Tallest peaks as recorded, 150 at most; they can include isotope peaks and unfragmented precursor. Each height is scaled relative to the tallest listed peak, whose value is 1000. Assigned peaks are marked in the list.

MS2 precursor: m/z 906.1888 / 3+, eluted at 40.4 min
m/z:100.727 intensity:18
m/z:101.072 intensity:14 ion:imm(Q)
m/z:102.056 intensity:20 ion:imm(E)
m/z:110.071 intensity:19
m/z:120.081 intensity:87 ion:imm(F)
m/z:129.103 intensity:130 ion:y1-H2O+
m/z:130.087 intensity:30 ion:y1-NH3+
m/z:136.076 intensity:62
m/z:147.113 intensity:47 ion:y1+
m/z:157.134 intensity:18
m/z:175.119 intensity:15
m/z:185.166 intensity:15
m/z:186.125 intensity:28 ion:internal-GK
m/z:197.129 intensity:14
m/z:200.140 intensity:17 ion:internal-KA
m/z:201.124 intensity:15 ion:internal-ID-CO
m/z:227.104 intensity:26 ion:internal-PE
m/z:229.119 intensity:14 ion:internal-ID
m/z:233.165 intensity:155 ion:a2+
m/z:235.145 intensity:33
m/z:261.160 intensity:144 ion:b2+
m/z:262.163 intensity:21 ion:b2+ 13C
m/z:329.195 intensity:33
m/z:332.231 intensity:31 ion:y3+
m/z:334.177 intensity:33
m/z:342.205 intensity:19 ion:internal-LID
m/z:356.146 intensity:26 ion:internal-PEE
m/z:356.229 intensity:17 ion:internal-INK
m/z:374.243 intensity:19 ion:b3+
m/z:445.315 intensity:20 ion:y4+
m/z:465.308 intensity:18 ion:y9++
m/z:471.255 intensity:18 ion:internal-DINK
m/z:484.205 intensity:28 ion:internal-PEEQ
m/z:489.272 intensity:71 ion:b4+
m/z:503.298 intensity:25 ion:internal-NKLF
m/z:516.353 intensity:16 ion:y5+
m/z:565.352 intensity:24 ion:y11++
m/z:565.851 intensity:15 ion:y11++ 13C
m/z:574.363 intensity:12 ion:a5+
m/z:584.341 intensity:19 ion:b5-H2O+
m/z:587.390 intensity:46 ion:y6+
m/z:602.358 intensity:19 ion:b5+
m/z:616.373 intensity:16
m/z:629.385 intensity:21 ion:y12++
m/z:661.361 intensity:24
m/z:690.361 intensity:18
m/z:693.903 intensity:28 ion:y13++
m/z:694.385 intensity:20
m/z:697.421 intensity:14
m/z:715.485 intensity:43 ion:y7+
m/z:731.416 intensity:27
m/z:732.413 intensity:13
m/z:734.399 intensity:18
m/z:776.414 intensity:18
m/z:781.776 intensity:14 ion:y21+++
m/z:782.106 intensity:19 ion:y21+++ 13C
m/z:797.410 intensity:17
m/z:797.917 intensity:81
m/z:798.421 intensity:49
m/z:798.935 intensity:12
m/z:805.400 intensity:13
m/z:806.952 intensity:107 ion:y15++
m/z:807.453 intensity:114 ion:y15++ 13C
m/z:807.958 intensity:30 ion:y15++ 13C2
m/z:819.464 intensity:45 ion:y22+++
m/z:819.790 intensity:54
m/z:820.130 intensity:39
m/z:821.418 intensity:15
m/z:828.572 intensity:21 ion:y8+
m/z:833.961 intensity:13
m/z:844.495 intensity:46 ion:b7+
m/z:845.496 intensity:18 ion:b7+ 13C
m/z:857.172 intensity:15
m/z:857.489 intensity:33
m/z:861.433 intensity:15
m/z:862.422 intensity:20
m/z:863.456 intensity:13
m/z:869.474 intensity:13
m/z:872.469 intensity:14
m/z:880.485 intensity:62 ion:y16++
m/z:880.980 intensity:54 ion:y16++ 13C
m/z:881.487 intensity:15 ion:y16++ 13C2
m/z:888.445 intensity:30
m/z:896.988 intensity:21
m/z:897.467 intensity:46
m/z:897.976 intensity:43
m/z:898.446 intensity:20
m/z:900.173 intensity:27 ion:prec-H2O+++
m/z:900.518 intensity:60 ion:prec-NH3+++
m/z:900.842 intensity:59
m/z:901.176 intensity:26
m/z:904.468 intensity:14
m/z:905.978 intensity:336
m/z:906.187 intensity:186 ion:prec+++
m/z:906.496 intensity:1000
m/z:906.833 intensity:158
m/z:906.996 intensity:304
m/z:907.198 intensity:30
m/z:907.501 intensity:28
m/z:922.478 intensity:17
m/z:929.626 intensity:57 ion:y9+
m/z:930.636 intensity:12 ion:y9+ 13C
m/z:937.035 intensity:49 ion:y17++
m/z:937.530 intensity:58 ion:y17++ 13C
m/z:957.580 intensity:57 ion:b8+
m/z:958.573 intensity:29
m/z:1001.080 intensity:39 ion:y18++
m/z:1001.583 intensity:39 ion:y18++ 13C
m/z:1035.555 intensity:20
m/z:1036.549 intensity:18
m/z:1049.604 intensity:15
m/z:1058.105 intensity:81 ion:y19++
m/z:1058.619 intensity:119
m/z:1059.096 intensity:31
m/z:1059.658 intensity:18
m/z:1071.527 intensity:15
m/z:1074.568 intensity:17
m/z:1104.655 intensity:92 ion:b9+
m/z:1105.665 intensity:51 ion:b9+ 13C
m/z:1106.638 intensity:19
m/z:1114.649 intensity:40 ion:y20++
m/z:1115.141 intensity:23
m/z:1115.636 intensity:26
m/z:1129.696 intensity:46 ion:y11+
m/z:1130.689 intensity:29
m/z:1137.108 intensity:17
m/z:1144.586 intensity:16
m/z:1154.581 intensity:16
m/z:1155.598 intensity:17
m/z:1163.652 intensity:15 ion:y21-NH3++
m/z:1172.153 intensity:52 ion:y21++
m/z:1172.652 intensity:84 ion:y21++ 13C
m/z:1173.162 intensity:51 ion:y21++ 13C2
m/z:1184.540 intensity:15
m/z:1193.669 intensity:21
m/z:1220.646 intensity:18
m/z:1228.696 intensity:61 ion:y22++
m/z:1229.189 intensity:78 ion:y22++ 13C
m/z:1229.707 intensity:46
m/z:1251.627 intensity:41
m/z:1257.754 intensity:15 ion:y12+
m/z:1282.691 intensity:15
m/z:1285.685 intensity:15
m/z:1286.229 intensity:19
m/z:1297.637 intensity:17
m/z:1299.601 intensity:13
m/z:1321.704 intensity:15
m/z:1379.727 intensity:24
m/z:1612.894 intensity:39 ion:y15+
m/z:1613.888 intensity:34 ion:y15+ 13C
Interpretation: FLIDINKLFPEEQAETLKAAIGKK (confidence 50%) / FLIDINKLFPEEQAETIKAAIGKK (confidence 50%)

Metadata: The study covers Nitratidesulfovibrio vulgaris str. Hildenborough and Methanococcus maripaludis S2. Sample conditions: treatment: monoculture; material: whole cells; medium: CCMA medium, anaerobic, 37 °C; time: stationary phase. enzyme=trypsin. Instrument: Orbitrap Exploris 480; fragmentation: HCD.